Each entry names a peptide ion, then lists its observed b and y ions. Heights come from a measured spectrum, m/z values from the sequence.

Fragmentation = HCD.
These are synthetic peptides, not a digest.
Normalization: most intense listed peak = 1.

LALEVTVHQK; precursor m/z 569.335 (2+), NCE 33
147.113  0.176 "y1"
185.128  0.991 "b2"
275.171  0.180 "y2"
298.213  0.225 "b3"
306.677  0.011 "y5++"
356.211  0.069 "y6++"
412.230  0.697 "y3"
420.732  0.065 "y7++"
427.255  0.127 "b4"
477.274  0.281 "y8++"
496.282  0.029 "b9++"
511.299  0.221 "y4"
512.793  0.125 "y9++"
526.324  0.011 "b5"
612.346  0.717 "y5"
711.415  1.000 "y6"
840.457  0.976 "y7"
863.499  0.019 "b8"
953.541  0.693 "y8"
991.557  0.012 "b9"
1024.579  0.264 "y9"

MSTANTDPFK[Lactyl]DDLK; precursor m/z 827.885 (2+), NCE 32
147.113  0.684 "y1"
219.080  0.148 "b2"
260.197  0.206 "y2"
320.127  0.126 "b3"
375.224  0.216 "y3"
467.748  0.044 "y7++"
490.251  0.231 "y4"
575.785  0.100 "y9++"
606.255  0.069 "b6"
632.806  0.048 "y10++"
668.325  0.017 "y11++"
690.367  0.188 "y5"
698.290  0.081 "b12++"
721.282  0.014 "b7"
837.435  0.065 "y6"
934.488  1.000 "y7"
1049.515  0.187 "y8"
1150.563  0.446 "y9"
1264.606  0.207 "y10"
1335.643  0.147 "y11"
1395.573  0.025 "b12"
1436.690  0.018 "y12"
1523.722  0.029 "y13"

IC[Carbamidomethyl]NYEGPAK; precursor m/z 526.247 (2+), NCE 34
147.113  0.232 "y1"
218.150  0.036 "y2"
274.122  0.199 "b2"
315.203  0.209 "y3"
372.224  0.585 "y4"
388.165  0.032 "b3"
469.705  0.115 "y8++"
501.267  0.232 "y5"
551.228  0.011 "b4"
664.330  0.281 "y6"
778.373  0.781 "y7"
938.404  1.000 "y8"

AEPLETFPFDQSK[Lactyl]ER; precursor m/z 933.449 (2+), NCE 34
175.119  0.137 "y1"
201.087  0.063 "b2"
298.140  0.043 "b3"
304.162  0.041 "y2"
411.224  0.081 "b4"
504.278  0.018 "y3"
539.762  0.051 "y8++"
540.266  0.043 "b5"
591.310  0.028 "y4"
641.314  0.029 "b6"
719.368  0.208 "y5"
834.395  0.056 "y6"
846.394  0.022 "b14++"
885.435  0.015 "b8"
981.464  0.070 "y7"
1078.516  1.000 "y8"
1225.585  0.229 "y9"
1326.632  0.247 "y10"
1455.675  0.256 "y11"
1568.759  0.039 "y12"
1665.812  0.047 "y13"

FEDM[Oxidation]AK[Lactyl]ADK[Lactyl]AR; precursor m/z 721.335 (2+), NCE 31
175.119  0.211 "y1"
246.156  0.193 "y2"
277.118  0.274 "b2"
392.145  0.312 "b3"
416.730  0.021 "y6++"
441.189  0.001 "b7++"
446.272  0.296 "y3"
452.248  0.023 "y7++"
525.766  0.046 "y8++"
539.181  0.109 "b4"
561.299  0.375 "y4"
583.280  0.041 "y9++"
610.218  0.063 "b5"
632.336  1.000 "y5"
647.801  0.007 "y10++"
810.334  0.022 "b6"
832.452  0.599 "y6"
881.371  0.007 "b7"
903.489  0.597 "y7"
996.398  0.011 "b8"
1050.525  0.083 "y8"
1165.552  0.205 "y9"
1267.551  0.003 "b10"
1294.594  0.028 "y10"